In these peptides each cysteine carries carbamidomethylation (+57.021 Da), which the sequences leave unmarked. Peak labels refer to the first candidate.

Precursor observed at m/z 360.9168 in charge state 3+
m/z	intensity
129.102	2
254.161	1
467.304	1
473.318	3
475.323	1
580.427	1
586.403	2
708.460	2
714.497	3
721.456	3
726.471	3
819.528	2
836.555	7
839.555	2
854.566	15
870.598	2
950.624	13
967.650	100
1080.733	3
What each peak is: 473.318 is y4+, 586.403 is y5+ +L, 714.497 is y6+ +K, 870.598 is y7+ +R, 967.650 is y8+ +P, 475.323 is b8++, 950.624 is y8-NH3+, 1080.733 is p+, 254.161 is int(PR), 708.460 is int(PRKLGR)
Candidates:
* LPRKLGRKL	99%
PTMs: none; Organism: Homo sapiens; Neutral mass: 1079.729 Da

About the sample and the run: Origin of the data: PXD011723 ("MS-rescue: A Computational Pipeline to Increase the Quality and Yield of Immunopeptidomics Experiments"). This one is from Homo sapiens. Detergent lysis, W6/32 anti-HLA class I immunoprecipitation, acid elution, reversed-phase prefractionation pooled into two fractions (odd/even), nano-UPLC-MS/MS on Orbitrap Fusion Lumos, unspecific cleavage, label-free. These are peptides measured without any protease digest. What were the spectra measured on? Orbitrap Fusion Lumos.